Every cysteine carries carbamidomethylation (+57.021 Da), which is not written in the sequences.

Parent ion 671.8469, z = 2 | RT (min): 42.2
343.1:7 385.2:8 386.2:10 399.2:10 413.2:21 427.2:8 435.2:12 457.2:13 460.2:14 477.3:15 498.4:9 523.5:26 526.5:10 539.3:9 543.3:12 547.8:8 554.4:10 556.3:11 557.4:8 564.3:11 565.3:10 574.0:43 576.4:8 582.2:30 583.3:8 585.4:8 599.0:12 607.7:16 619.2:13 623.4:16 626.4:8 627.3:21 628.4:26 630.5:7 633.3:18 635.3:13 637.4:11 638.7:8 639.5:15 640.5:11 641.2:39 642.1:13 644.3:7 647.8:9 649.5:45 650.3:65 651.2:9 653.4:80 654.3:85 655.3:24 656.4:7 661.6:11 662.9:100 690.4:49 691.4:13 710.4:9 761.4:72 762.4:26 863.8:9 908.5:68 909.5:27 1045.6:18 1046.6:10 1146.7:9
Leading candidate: PVTHFAGGVSNTR
Chance of being right: 99%
Lower-ranked matches: nothing close
Modifications: none
Explained intensity: 53%
Bonds covered: 9 of 12
Protein's organism: Myxococcus xanthus
Observed mass: 1341.679 Da
Ions assigned:
343.1 7 none
385.2 8 none
386.2 10 none
399.2 10 none
413.2 21 none
427.2 8 none
435.2 12 b(4)
457.2 13 none
460.2 14 y(4)-17
477.3 15 y(4)
498.4 9 none
523.5 26 y(10)^2+
526.5 10 none
539.3 9 none
543.3 12 none
547.8 8 none
554.4 10 a(5)
556.3 11 none
557.4 8 none
564.3 11 b(5)-18
565.3 10 none
574.0 43 y(11)^2+
576.4 8 y(5)
582.2 30 b(5)
583.3 8 b(5) isotope
585.4 8 none
599.0 12 none
607.7 16 none
619.2 13 none
623.4 16 y(12)^2+
626.4 8 none
627.3 21 none
628.4 26 none
630.5 7 none
633.3 18 y(6)
635.3 13 b(6)-18
637.4 11 none
638.7 8 none
639.5 15 none
640.5 11 none
641.2 39 none
642.1 13 none
644.3 7 none
647.8 9 none
649.5 45 none
650.3 65 none
651.2 9 none
653.4 80 b(6)
654.3 85 none
655.3 24 none
656.4 7 none
661.6 11 none
662.9 100 p-18^2+
690.4 49 y(7)
691.4 13 y(7) isotope
710.4 9 b(7)
761.4 72 y(8)
762.4 26 y(8) isotope
863.8 9 none
908.5 68 y(9)
909.5 27 y(9) isotope
1045.6 18 y(10)
1046.6 10 y(10) isotope
1146.7 9 y(11)

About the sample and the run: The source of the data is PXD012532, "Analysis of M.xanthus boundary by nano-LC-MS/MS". The biological source of the sample is Myxococcus xanthus DK 1622. Proteomics of Myxococcus xanthus colony boundaries formed between wild-type DK1622 and the incompatible immunity mutant ΔMXAN_0049 on agar plates. Cells from the boundary zone are compared with cells from non-boundary interaction zones (DK1622 against DK1622 and ΔMXAN_0049 against ΔMXAN_0049), with three biological replicates each. The sample: strain: DK1622; material: colony cells from interaction zone; medium: CTT agar (1.5%); pairing: wild type with wild type (non-boundary); genotype: wild type. Protease: trypsin. The spectra come from LTQ Orbitrap Velos, and fragmentation was by CID. Fragment tolerance: 0.5 m/z.